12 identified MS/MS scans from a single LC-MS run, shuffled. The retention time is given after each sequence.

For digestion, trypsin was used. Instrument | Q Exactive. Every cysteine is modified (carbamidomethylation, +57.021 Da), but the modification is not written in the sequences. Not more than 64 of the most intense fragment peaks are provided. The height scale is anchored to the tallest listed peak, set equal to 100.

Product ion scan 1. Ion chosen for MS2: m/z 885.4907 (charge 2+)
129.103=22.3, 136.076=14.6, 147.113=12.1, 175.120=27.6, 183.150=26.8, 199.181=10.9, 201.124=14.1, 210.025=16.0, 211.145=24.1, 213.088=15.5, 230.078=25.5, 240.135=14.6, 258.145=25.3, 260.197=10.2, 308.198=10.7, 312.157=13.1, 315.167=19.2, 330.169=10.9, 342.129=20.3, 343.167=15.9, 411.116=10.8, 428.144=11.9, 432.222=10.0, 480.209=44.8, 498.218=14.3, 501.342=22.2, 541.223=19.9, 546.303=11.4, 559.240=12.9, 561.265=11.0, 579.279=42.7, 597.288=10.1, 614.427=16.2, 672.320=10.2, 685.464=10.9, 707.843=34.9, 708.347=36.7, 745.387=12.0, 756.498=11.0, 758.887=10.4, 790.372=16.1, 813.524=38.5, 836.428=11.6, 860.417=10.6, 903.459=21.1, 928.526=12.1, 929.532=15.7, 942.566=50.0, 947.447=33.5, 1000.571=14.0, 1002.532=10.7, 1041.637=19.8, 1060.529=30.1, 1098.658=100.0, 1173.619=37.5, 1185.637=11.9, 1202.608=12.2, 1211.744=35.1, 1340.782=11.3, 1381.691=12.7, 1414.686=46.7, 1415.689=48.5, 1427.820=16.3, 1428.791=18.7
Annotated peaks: 147.113 y1 | 260.197 y2 | 501.342 y5 | 614.427 y6 | 685.464 y7 | 756.498 y8 | 813.524 y9 | 942.566 y10 | 1041.637 y11 | 1098.658 y12 | 1211.744 y13 | 1340.782 y14 | 1427.820 y15 | 230.078 b3 | 343.167 b4 | 559.240 b6 | 672.320 b7 | 129.103 y1-H2O | 541.223 b6-H2O | 315.167 a4 | 312.157 int LSE-H2O | 330.169 int LSE
Proposed sequence: GGDLSELGVEGAALGALLK
Confidence in the match: good, 90%
RT (min): 122.6

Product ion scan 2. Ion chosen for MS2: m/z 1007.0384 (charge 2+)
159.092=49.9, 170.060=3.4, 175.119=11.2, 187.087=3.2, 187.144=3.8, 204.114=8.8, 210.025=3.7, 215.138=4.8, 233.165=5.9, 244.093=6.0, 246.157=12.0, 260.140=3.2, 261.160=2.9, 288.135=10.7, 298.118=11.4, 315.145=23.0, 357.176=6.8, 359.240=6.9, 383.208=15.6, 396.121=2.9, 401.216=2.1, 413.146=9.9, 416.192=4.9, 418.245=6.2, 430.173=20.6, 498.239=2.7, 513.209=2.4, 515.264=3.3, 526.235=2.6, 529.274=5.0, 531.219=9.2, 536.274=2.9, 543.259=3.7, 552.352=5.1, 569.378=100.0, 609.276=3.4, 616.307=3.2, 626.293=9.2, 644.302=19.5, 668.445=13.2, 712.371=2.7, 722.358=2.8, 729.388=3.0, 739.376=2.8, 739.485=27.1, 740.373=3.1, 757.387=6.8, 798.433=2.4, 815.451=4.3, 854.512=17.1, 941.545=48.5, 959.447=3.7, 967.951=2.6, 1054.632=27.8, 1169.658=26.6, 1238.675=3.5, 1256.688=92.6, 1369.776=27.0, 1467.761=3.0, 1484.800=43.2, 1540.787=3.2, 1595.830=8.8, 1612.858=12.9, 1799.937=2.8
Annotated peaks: 175.119 y1 | 246.157 y2 | 359.240 y3 | 569.378 y5 | 668.445 y6 | 739.485 y7 | 854.512 y8 | 941.545 y9 | 1054.632 y10 | 1169.658 y11 | 1256.688 y12 | 1369.776 y13 | 1484.800 y14 | 1612.858 y15 | 215.138 b2 | 401.216 b3 | 529.274 b4 | 644.302 b5 | 757.387 b6 | 959.447 b8 | 552.352 y5-NH3 | 1238.675 y12-H2O | 1467.761 y14-NH3 | 1595.830 y15-NH3 | 383.208 b3-H2O | 626.293 b5-H2O | 739.376 b6-H2O | 740.373 b6-NH3 | 187.144 a2 | 616.307 a5 | 244.093 int QD | 260.140 int TW-CO | 288.135 int TW | 315.145 int WQ | 357.176 int QDI | 416.192 int TWQ | 430.173 int WQD | 531.219 int TWQD | 543.259 int WQDI | 159.092 immonium W
Proposed sequence: LTWQDISDLSDAVPLLAR
Confidence in the match: firm, 99%
RT (min): 129.4

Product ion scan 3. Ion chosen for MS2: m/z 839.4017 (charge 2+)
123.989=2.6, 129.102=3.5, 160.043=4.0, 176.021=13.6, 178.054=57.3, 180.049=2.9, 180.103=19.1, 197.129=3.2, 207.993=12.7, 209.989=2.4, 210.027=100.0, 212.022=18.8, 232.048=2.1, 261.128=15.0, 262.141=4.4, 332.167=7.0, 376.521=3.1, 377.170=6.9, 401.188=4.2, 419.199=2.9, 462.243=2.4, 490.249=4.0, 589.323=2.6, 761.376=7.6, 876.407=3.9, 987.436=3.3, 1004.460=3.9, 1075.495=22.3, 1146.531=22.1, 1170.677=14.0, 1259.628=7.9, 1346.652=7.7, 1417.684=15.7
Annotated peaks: 262.141 y2 | 377.170 y3 | 490.249 y4 | 589.323 y5 | 761.376 y7 | 876.407 y8 | 1004.460 y9 | 1075.495 y10 | 1146.531 y11 | 1259.628 y12 | 1346.652 y13 | 1417.684 y14 | 261.128 b2 | 332.167 b3 | 419.199 b4 | 129.102 y1-H2O | 987.436 y9-NH3 | 197.129 b2-CH4SO | 401.188 b4-H2O
Proposed sequence: LM[Oxidation]ASLAAQDGDVIDDK
Confidence in the match: firm, 99%
RT (min): 87.2

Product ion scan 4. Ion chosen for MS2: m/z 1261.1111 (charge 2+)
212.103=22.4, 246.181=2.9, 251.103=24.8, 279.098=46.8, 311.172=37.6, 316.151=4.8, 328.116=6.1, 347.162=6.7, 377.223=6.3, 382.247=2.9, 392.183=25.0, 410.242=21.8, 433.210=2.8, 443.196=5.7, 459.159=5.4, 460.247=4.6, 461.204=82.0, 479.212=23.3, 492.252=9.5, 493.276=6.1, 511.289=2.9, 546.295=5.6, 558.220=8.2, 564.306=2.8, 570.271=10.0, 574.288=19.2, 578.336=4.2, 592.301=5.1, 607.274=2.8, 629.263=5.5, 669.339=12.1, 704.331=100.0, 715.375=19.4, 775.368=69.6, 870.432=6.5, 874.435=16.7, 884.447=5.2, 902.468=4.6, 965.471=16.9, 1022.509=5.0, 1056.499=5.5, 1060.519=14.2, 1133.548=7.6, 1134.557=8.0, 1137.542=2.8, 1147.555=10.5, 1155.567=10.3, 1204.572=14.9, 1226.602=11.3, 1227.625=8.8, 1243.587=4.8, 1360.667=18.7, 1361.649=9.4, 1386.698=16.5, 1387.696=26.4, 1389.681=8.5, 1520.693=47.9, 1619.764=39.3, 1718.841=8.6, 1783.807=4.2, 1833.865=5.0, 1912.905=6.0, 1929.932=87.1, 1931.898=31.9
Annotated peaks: 246.181 y2 | 377.223 y3 | 492.252 y4 | 607.274 y5 | 704.331 y6 | 775.368 y7 | 874.435 y8 | 1060.519 y9 | 1147.555 y10 | 1204.572 y11 | 1360.667 y13 | 1520.693 y14 | 1619.764 y15 | 1718.841 y16 | 1929.932 y18 | 965.471 y18^2+ | 279.098 b2 | 392.183 b3 | 479.212 b4 | 592.301 b5 | 902.468 b8 | 1912.905 y18-NH3 | 461.204 b4-H2O | 574.288 b5-H2O | 884.447 b8-H2O | 251.103 a2 | 564.306 a5 | 212.103 int PN | 311.172 int PNV | 328.116 int PDD | 410.242 int PNVV | 459.159 int PDDM | 570.271 int PNVVC | 669.339 int PNVVCV
Proposed sequence: DYLSLPNVVCVGGSWVAPDDMVK
Confidence in the match: firm, 99%
RT (min): 125.3

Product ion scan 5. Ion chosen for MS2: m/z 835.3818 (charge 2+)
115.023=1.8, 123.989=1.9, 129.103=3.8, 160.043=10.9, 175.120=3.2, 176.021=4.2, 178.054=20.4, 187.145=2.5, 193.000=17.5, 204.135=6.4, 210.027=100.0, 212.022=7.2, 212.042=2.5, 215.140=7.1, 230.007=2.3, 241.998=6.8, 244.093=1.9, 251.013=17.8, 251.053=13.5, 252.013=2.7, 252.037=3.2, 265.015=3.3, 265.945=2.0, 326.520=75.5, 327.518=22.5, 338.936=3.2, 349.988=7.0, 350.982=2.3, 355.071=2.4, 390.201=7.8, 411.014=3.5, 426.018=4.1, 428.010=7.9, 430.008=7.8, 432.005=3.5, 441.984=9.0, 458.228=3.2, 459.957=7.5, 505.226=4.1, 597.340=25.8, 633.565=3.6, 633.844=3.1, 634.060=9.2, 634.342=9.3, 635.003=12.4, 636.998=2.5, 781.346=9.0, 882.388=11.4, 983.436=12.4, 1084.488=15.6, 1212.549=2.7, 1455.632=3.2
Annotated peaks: 204.135 y2 | 390.201 y4 | 505.226 y5 | 781.346 y7 | 882.388 y8 | 983.436 y9 | 1084.488 y10 | 1212.549 y11 | 1455.632 y13 | 215.140 b2 | 458.228 b4 | 129.103 y1-H2O | 187.145 a2
Proposed sequence: LTDQQTTTFEDGEGK
Confidence in the match: firm, 99%
RT (min): 55.4

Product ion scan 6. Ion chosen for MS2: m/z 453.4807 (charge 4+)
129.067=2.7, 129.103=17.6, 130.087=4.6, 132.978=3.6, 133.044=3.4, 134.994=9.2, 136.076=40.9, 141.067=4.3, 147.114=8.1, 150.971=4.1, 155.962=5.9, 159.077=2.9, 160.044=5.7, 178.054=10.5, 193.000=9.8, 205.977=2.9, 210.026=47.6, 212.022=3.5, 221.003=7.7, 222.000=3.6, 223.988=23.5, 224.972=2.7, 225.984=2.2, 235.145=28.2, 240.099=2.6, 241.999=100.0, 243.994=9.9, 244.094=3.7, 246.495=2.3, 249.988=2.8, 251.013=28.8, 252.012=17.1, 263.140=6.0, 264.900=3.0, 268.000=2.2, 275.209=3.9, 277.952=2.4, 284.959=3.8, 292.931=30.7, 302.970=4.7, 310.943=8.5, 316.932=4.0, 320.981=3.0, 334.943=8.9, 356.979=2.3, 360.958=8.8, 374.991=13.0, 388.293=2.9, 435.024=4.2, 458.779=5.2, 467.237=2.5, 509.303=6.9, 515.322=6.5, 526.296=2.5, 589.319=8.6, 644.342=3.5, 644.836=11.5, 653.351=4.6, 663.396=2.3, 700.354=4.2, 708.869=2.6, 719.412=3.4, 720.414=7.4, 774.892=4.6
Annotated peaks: 147.114 y1 | 275.209 y2 | 388.293 y3 | 458.779 y8^2+ | 509.303 y9^2+ | 589.319 y10^2+ | 653.351 y11^2+ | 774.892 y14^2+ | 263.140 b2 | 129.103 y1-H2O | 130.087 y1-NH3 | 644.342 y11-H2O^2+ | 644.836 y11-NH3^2+ | 708.869 y12-H2O^2+ | 235.145 a2 | 244.094 int GGE | 133.044 immonium C(cam) | 136.076 immonium Y
Proposed sequence: YVGGEQCTGDKEVLKK
Confidence in the match: firm, 99%
RT (min): 56.1

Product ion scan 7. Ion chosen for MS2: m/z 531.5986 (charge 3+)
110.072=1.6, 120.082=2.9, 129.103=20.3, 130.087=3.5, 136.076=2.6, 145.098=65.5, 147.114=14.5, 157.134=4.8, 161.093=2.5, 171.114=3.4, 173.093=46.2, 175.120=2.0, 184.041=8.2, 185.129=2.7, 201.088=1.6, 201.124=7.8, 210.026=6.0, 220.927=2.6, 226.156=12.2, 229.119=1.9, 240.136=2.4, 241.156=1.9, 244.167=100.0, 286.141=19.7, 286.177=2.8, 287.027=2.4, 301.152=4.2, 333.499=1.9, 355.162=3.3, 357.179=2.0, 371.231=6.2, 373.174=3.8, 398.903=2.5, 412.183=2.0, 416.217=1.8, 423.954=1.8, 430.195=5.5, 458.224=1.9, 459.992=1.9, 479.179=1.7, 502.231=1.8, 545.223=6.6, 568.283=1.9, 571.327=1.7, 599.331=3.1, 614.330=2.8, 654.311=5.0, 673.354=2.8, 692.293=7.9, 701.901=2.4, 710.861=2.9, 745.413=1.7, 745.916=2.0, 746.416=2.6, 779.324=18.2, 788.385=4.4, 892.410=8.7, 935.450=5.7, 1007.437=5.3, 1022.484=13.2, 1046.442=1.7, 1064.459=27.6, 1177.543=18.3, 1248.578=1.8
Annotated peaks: 147.114 y1 | 244.167 y2 | 416.217 y4 | 673.354 y6 | 788.385 y7 | 935.450 y8 | 1022.484 y9 | 568.283 y10^2+ | 654.311 y12^2+ | 710.861 y13^2+ | 173.093 b2 | 286.177 b3 | 458.224 b5 | 129.103 y1-H2O | 130.087 y1-NH3 | 226.156 y2-H2O | 145.098 a2 | 157.134 int AL-CO | 171.114 int LG | 185.129 int AL | 201.124 int IS | 229.119 int DI | 286.141 int LGD | 301.152 int KGD | 355.162 int DEK-H2O | 357.179 int ALGD | 373.174 int DEK | 430.195 int DEKG | 479.179 int SFDE | 120.082 immonium F
Proposed sequence: TALGDISFDEKGDPK
Confidence in the match: firm, 99%
RT (min): 80.3

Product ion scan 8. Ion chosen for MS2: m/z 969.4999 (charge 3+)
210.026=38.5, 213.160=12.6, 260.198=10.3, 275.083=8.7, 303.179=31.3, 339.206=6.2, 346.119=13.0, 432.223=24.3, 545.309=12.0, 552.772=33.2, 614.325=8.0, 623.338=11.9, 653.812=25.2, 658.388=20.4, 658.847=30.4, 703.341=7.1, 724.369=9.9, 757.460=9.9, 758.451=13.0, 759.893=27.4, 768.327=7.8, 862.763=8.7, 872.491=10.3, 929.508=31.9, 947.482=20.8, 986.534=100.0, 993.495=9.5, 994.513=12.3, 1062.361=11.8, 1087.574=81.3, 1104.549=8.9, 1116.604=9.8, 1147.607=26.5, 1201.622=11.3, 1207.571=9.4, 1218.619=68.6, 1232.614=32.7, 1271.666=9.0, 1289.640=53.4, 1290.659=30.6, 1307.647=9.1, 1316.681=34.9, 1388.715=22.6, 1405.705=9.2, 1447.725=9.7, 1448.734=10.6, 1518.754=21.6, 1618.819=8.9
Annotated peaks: 303.179 y3 | 432.223 y4 | 545.309 y5 | 658.388 y6 | 757.460 y7 | 872.491 y8 | 929.508 y9 | 986.534 y10 | 1087.574 y11 | 1218.619 y12 | 1289.640 y13 | 1388.715 y14 | 213.160 b2 | 623.338 b11^2+ | 1316.681 b12 | 658.847 b12^2+ | 1447.725 b13 | 724.369 b13^2+ | 1518.754 b14 | 759.893 b14^2+ | 1271.666 y13-H2O | 1232.614 y24-H2O^2+ | 339.206 b6-NH3^2+ | 614.325 b11-H2O^2+ | 1448.734 b13 M+1
Proposed sequence: VIPDRIETGTYAMAVAMTGGDVLLEGAR
Confidence in the match: firm, 99%
RT (min): 127.7

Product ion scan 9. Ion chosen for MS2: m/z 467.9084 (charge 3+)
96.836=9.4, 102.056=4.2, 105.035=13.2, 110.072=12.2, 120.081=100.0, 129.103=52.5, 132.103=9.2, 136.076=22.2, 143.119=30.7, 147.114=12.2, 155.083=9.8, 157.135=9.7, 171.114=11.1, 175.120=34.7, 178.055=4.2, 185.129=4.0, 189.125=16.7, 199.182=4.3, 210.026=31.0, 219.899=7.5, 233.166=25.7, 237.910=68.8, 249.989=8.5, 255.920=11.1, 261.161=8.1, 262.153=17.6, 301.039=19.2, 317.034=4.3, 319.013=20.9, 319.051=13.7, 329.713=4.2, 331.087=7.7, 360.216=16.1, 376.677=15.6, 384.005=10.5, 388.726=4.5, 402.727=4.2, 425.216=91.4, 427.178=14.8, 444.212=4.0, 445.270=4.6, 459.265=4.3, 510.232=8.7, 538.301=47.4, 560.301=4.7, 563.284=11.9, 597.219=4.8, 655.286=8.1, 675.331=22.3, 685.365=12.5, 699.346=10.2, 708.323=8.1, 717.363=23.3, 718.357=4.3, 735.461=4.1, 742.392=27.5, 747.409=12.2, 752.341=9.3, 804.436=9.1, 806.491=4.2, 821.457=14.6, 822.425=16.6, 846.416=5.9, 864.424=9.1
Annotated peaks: 175.120 y1 | 262.153 y2 | 425.216 y3 | 538.301 y4 | 685.365 y5 | 742.392 y6 | 563.284 b5 | 717.363 b7 | 864.424 b8 | 822.425 y7-NH3 | 699.346 b7-H2O | 846.416 b8-H2O | 155.083 int PG | 233.166 int FI-CO | 261.161 int FI | 102.056 immonium E | 120.081 immonium F | 136.076 immonium Y
Proposed sequence: FKGETPGFIYSR
Confidence in the match: firm, 98%
RT (min): 82.2

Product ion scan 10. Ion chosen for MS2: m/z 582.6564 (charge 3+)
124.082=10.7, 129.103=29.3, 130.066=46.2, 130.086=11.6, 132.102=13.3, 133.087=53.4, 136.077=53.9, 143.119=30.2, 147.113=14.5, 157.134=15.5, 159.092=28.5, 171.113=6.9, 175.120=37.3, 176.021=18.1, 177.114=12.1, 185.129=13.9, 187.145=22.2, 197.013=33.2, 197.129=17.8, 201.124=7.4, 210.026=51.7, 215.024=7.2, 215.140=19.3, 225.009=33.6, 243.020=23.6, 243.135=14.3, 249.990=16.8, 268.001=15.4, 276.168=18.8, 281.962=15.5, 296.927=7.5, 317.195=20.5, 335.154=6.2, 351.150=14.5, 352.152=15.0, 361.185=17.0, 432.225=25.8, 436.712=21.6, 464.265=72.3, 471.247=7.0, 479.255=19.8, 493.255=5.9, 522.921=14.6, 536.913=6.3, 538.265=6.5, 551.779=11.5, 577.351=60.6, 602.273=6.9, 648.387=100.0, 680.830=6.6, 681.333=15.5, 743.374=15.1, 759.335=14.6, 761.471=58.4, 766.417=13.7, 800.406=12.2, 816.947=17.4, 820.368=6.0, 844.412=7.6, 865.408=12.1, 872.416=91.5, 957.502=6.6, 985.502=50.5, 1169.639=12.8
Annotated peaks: 175.120 y1 | 317.195 y3 | 464.265 y4 | 577.351 y5 | 648.387 y6 | 761.471 y7 | 766.417 y13^2+ | 816.947 y14^2+ | 215.140 b2 | 743.374 b6 | 872.416 b7 | 436.712 b7^2+ | 985.502 b8 | 493.255 b8^2+ | 197.129 b2-H2O | 187.145 a2 | 957.502 a8 | 157.134 int LA-CO | 185.129 int LA | 243.135 int EI
Proposed sequence: LTDREQEILAIFAAR
Confidence in the match: firm, 99%
RT (min): 120.9

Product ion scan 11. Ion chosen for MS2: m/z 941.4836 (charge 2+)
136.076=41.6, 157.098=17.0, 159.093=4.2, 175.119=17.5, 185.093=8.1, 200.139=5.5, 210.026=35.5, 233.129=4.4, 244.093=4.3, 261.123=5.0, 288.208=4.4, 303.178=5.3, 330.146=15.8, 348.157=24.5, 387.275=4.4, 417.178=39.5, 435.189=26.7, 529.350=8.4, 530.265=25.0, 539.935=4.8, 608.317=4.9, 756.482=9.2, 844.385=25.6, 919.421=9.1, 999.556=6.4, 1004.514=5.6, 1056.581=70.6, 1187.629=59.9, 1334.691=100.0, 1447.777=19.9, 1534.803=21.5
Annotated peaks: 175.119 y1 | 288.208 y2 | 387.275 y3 | 529.350 y5 | 756.482 y7 | 999.556 y9 | 1056.581 y10 | 1187.629 y11 | 1334.691 y12 | 1447.777 y13 | 1534.803 y14 | 185.093 b2 | 348.157 b3 | 435.189 b4 | 330.146 b3-H2O | 417.178 b4-H2O | 530.265 b5-H2O | 157.098 a2 | 233.129 int PY-CO | 244.093 int NE | 261.123 int PY | 136.076 immonium Y
Proposed sequence: SPYSIFMGNENIAAVLR
Confidence in the match: firm, 99%
RT (min): 119.2

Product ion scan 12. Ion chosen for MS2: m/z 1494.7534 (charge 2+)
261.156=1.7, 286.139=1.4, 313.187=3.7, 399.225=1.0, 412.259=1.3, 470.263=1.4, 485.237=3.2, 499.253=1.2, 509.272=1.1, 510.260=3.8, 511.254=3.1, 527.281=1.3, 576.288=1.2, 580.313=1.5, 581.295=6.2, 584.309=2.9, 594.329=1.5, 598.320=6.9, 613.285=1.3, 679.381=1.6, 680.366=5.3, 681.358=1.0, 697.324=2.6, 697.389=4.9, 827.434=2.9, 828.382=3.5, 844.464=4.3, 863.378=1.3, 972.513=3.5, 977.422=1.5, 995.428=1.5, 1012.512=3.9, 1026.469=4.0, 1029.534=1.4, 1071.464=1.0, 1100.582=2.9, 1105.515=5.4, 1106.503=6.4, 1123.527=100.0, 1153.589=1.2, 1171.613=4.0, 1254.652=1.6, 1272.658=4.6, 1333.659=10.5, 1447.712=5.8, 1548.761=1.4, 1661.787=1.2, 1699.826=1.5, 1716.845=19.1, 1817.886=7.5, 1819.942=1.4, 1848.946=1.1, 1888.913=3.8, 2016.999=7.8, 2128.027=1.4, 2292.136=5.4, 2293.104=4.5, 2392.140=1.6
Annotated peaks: 261.156 y2 | 511.254 y4 | 697.324 y5 | 828.382 y6 | 1026.469 y8 | 1123.527 y9 | 1333.659 y11 | 1447.712 y12 | 1548.761 y13 | 1716.845 y15 | 1817.886 y16 | 1888.913 y17 | 2016.999 y19 | 313.187 b3 | 412.259 b4 | 527.281 b5 | 598.320 b6 | 697.389 b7 | 844.464 b8 | 972.513 b9 | 1029.534 b10 | 1100.582 b11 | 1171.613 b12 | 1272.658 b13 | 2292.136 b23 | 1105.515 y9-H2O | 1106.503 y9-NH3 | 1699.826 y15-NH3 | 2128.027 y20-NH3 | 509.272 b5-H2O | 510.260 b5-NH3 | 580.313 b6-H2O | 581.295 b6-NH3 | 679.381 b7-H2O | 680.366 b7-NH3 | 827.434 b8-NH3 | 1012.512 b10-NH3 | 1153.589 b12-H2O | 1254.652 b13-H2O | 1848.946 b19-NH3 | 286.139 int VDA | 399.225 int AIVD | 594.329 int PATNPI | 613.285 int PPTMW
Proposed sequence: QAIVDAVFQGAATPATNPIPPTMWSYNK
Confidence in the match: firm, 99%
RT (min): 120.0